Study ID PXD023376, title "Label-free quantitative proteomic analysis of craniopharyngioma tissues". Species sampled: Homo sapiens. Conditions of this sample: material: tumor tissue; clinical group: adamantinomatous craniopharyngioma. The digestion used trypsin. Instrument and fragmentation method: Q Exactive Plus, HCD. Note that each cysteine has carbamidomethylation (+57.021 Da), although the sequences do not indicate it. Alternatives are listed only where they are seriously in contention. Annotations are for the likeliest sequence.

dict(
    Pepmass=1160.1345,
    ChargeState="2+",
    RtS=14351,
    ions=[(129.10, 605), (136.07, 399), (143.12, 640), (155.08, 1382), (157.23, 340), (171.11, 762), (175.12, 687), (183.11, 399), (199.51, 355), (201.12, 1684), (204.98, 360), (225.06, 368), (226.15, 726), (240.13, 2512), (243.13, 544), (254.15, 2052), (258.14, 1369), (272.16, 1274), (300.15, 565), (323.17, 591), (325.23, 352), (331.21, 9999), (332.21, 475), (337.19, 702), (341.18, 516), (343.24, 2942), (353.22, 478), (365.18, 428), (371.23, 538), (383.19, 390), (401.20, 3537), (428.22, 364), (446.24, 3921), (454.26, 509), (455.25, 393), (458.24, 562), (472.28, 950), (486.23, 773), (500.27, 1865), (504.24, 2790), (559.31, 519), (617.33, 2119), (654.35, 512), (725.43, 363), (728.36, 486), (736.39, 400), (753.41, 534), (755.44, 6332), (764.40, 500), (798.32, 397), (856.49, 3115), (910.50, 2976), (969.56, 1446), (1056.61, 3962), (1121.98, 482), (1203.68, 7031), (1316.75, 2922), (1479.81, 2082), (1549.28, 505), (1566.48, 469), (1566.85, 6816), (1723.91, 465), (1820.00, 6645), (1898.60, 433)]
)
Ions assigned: 175.12 -> y_1, 331.21 -> y_3, 446.24 -> y_4, 559.31 -> y_5, 755.44 -> y_7, 856.49 -> y_8, 969.56 -> y_9, 1056.61 -> y_10, 1203.68 -> y_11, 1316.75 -> y_12, 1479.81 -> y_13, 1566.85 -> y_14, 1820.00 -> y_17, 910.50 -> y_17^2, 201.12 -> b_2, 258.14 -> b_3, 371.23 -> b_4, 500.27 -> b_5, 654.35 -> b_7, 753.41 -> b_8, 428.22 -> y_4-18, 183.11 -> b_2-18, 240.13 -> b_3-18, 353.22 -> b_4-18, 343.24 -> a_4, 143.12 -> internal GL-28, 155.08 -> internal PG, 171.11 -> internal GL, 243.13 -> internal LE, 254.15 -> internal PGV, 272.16 -> internal TGL, 300.15 -> internal GLE, 341.18 -> internal PGVS, 383.19 -> internal EPGV, 401.20 -> internal TGLE, 504.24 -> internal PGVSY, 617.33 -> internal PGVSYI, 136.07 -> Y immonium
Possible peptides: {"VTGLEPGVSYIFSLTPVLDGVR": "99%"}
PTMs: none; Formula: C107H171N25O32; Backbone bonds with an ion: 17 of 21